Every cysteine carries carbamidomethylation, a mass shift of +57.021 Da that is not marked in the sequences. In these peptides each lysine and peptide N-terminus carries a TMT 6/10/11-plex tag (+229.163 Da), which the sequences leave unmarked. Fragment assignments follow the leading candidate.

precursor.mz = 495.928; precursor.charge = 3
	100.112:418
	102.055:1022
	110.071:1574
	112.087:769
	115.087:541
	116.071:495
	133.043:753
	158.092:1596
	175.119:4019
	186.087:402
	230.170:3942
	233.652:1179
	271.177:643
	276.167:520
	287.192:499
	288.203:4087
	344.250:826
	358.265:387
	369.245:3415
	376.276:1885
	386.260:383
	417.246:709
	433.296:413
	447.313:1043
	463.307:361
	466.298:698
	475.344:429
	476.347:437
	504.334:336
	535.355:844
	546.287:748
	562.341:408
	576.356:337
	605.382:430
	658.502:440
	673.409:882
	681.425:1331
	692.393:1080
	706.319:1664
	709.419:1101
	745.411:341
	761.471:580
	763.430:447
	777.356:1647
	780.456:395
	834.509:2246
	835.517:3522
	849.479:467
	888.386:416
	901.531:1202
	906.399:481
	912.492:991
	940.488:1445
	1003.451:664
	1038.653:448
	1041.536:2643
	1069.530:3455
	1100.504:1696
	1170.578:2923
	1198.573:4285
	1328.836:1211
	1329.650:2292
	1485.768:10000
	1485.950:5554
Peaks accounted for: {"imm(E)": 102.055, "imm(R-17)": 112.087, "imm(C(cam))": 133.043, "y1-17": 158.092, "y1": 175.119, "intact tag": 230.170, "b2-17(2+)": 233.652, "y2-17": 271.177, "y2": 288.203, "y3": 417.246, "b2-17": 466.298, "y4": 546.287, "a4": 681.425, "b4-17": 692.393, "y5": 706.319, "b4": 709.419, "b5-17": 763.430, "y6": 777.356, "b5": 780.456, "y7-18": 888.386, "y7": 906.399, "a6": 912.492, "b6": 940.488, "y8": 1003.451, "a7": 1041.536, "b7": 1069.530, "y9": 1100.504, "a8": 1170.578, "b8": 1198.573, "prec": 1485.768}
Match: RPPEACEELR
P(correct): 99%
Molecular formula: C59[13C]4H105N18[15N]O20S | Share of listed intensity explained: 62% | Bond coverage: 9 of 9 | Source protein: Dynein axonemal assembly factor 5 (DNAAF5, Q86Y56) | Protein's organism: Homo sapiens

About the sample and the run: This one is from Homo sapiens. Sample conditions: material: esophageal biopsy; multiplexed: Barrett's esophagus, paired adjacent normal and non-Barrett's control biopsies. For digestion, trypsin was used. Analysis was carried out on Q Exactive HF-X. Charge deconvolution was applied to those fragments whose charge was readable.